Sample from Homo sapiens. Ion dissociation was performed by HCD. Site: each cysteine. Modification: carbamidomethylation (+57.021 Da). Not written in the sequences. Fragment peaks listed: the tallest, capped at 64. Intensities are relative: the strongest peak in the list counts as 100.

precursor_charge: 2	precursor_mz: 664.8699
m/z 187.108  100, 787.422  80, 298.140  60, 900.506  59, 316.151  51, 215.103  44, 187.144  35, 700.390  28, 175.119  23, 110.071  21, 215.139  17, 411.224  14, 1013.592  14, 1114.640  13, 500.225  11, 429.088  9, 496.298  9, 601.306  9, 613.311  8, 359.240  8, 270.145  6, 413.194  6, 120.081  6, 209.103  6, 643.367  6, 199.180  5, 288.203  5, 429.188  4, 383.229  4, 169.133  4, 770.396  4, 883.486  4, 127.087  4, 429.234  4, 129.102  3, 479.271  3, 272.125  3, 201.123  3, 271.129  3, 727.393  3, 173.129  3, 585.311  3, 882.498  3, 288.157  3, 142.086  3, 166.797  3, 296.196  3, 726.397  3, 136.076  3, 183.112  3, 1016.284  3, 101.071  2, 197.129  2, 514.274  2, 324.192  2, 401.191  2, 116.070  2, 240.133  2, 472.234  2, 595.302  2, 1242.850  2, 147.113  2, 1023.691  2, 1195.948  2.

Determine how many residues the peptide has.
Its length is 12 residues.

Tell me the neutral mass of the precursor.
First m/z − 1.00728, then × 2: 1327.725 Da.

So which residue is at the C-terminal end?
Arginine, R.

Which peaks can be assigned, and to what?
* 175.119 = y1 +R
* 288.203 = y2 +L
* 359.240 = y3 +A
* 496.298 = y4 +H
* 643.367 = y5 +F
* 700.390 = y6 +G
* 787.422 = y7 +S
* 900.506 = y8 +L
* 1013.592 = y9 +L
* 1114.640 = y10 +T
* 215.103 = b2 +DV
* 316.151 = b3 +T
* 429.234 = b4 +L
* 479.271 = y4-NH3
* 770.396 = y7-NH3
* 882.498 = y8-H2O
* 883.486 = y8-NH3
* 298.140 = b3-H2O
* 411.224 = b4-H2O
* 187.108 = a2
* 288.157 = a3
* 173.129 = int(VT-CO)
* 183.112 = int(VT-H2O)
* 187.144 = int(TL-CO)
* 197.129 = int(TL-H2O)
* 201.123 = int(VT)
* 209.103 = int(HA)
* 215.139 = int(TL)
* 413.194 = int(GFHA)
* 429.188 = int(SGFH)
* 110.071 = imm H
* 120.081 = imm F

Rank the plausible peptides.
DVTLLSGFHALR (very strong, 99%)

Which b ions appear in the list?
b2, b3 and b4.